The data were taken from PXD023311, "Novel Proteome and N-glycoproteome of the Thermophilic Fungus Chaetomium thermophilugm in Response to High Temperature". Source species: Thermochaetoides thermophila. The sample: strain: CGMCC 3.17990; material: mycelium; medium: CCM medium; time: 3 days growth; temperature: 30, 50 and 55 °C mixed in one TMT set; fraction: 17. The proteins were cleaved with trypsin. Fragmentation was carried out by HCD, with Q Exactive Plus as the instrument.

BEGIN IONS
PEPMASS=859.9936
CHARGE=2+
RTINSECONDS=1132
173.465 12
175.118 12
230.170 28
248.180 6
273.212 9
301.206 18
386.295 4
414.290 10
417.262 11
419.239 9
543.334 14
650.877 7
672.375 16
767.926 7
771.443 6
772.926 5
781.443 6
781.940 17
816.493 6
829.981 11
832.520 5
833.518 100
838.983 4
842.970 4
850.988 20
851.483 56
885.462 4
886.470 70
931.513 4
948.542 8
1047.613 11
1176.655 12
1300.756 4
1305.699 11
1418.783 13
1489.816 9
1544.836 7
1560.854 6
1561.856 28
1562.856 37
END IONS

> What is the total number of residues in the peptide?
11 residues.

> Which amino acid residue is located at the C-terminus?
R = arginine.

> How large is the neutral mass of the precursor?
Take the m/z, subtract 1.00728, multiply what remains by 2, and you get 1717.973 Da.

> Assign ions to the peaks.
175.118 y(1)
419.239 y(3)
833.518 y(5)
417.262 y(5)++
948.542 y(6)
1047.613 y(7)
1176.655 y(8)
1305.699 y(9)
1418.783 y(10)
301.206 b(1)
414.290 b(2)
543.334 b(3)
672.375 b(4)
771.443 b(5)
886.470 b(6)
1300.756 b(8)
650.877 b(8)++
816.493 y(5)-NH3
931.513 y(6)-NH3
273.212 a(1)
386.295 a(2)
850.988 precursor-H2O++
851.483 precursor-NH3++
230.170 tag ion

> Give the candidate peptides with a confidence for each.
1. [TMT6plex]-ALEEVDGK[TMT6plex]PFR [99%]

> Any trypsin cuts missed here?
No, none.

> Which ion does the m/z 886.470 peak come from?
The annotation at m/z 886.470 is b(6), which stands for the first 6 residues (ALEEVD), charge 1+.